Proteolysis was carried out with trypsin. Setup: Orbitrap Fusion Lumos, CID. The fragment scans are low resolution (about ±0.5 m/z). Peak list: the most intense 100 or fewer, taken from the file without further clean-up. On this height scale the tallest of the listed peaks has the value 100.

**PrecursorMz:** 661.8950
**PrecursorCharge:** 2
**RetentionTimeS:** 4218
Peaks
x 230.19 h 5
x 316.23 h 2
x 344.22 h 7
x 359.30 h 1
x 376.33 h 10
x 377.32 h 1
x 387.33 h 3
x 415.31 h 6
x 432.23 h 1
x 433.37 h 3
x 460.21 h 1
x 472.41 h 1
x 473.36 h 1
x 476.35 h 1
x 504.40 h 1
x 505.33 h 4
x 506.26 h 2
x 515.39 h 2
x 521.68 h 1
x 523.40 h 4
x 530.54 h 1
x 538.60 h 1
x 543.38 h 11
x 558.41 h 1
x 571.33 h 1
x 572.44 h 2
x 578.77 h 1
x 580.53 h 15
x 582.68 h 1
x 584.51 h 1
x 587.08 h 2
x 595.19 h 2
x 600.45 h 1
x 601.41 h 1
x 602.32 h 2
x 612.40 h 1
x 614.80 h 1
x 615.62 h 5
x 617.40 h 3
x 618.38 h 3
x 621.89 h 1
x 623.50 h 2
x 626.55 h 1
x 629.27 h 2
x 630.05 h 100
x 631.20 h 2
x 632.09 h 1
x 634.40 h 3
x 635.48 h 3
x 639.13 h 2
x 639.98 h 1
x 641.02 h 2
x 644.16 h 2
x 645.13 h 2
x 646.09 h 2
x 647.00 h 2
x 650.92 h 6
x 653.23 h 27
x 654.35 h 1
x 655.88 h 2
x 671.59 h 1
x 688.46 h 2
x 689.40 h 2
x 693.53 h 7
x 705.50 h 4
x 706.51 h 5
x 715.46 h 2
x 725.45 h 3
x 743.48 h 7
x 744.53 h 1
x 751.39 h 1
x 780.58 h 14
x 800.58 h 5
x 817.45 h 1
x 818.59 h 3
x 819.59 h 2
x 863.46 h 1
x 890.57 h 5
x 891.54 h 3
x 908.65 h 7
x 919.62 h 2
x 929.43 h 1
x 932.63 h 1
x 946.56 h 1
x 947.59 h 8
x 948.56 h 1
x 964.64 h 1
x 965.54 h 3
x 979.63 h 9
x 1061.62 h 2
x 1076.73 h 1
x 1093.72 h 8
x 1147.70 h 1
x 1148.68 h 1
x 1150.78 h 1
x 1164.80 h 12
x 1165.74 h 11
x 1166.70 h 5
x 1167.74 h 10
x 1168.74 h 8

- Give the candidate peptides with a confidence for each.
  (+229.16)-NAQSLGFK(+229.16) - almost certain

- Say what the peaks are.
  653.23: parent-H2O^2+, 580.53: y3, 780.58: y5, 543.38: b3, 376.33: y1, 979.63: y7, 947.59: b7, 743.48: b5, 693.53: y4, 908.65: y6, 344.22: b1, 415.31: b2, 890.57: y6-H2O, 800.58: b6, 505.33: y2-H2O, 523.40: y2, 387.33: a2, 725.45: b5-H2O, 919.62: a7, 715.46: a5, 948.56: b7 iso1, 744.53: b5 iso1, 377.32: y1 iso1

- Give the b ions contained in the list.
  b1, b2, b3, b5, b6 and b7.

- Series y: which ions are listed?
  y1, y2, y3, y4, y5, y6 and y7.

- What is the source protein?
  Protein diaphanous homolog 2 (DIAPH2, O60879), residues 850 to 857.